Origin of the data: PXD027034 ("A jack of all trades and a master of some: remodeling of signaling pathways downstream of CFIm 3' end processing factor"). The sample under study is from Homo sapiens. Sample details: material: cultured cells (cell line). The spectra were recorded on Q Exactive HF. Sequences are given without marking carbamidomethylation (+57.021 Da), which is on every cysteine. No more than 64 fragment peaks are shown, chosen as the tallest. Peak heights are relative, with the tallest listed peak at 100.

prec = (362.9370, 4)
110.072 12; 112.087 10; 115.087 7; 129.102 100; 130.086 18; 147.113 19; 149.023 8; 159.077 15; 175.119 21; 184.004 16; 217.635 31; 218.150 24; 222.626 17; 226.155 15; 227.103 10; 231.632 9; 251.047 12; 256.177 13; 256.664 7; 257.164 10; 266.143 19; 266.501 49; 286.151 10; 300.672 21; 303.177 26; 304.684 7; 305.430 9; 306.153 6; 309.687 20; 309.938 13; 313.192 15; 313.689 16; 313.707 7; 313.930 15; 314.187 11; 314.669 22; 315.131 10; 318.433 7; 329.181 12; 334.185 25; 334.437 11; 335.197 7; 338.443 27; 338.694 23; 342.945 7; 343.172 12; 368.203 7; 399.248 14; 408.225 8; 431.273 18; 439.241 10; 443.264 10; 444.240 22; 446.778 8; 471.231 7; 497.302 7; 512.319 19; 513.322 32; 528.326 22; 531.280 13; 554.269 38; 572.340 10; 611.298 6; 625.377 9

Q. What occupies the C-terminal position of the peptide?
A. The residue is lysine (K).

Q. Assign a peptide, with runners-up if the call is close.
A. DARQT[+79.9663]PKKPEAK
Confidence: confident, 99%

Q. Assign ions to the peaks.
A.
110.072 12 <none>; 112.087 10 <imm R-17>; 115.087 7 <none>; 129.102 100 <y1-18>; 130.086 18 <y1-17>; 147.113 19 <y1>; 149.023 8 <none>; 159.077 15 <a2>; 175.119 21 <none>; 184.004 16 <none>; 217.635 31 <none>; 218.150 24 <y2>; 222.626 17 <y4^2+>; 226.155 15 <none>; 227.103 10 <none>; 231.632 9 <none>; 251.047 12 <none>; 256.177 13 <none>; 256.664 7 <none>; 257.164 10 <none>; 266.143 19 <none>; 266.501 49 <y7^3+>; 286.151 10 <none>; 300.672 21 <none>; 303.177 26 <none>; 304.684 7 <none>; 305.430 9 <none>; 306.153 6 <none>; 309.687 20 <none>; 309.938 13 <none>; 313.192 15 <none>; 313.689 16 <none>; 313.707 7 <none>; 313.930 15 <none>; 314.187 11 <none>; 314.669 22 <none>; 315.131 10 <none>; 318.433 7 <none>; 329.181 12 <y3-18>; 334.185 25 <y11^4+>; 334.437 11 <y11^4+ iso1>; 335.197 7 <none>; 338.443 27 <parent-98^4+>; 338.694 23 <parent-98^4+ iso1>; 342.945 7 <none>; 343.172 12 <b3>; 368.203 7 <none>; 399.248 14 <y7^2+>; 408.225 8 <none>; 431.273 18 <none>; 439.241 10 <none>; 443.264 10 <none>; 444.240 22 <none>; 446.778 8 <none>; 471.231 7 <b4>; 497.302 7 <none>; 512.319 19 <none>; 513.322 32 <none>; 528.326 22 <none>; 531.280 13 <none>; 554.269 38 <b5-98>; 572.340 10 <y5>; 611.298 6 <none>; 625.377 9 <none>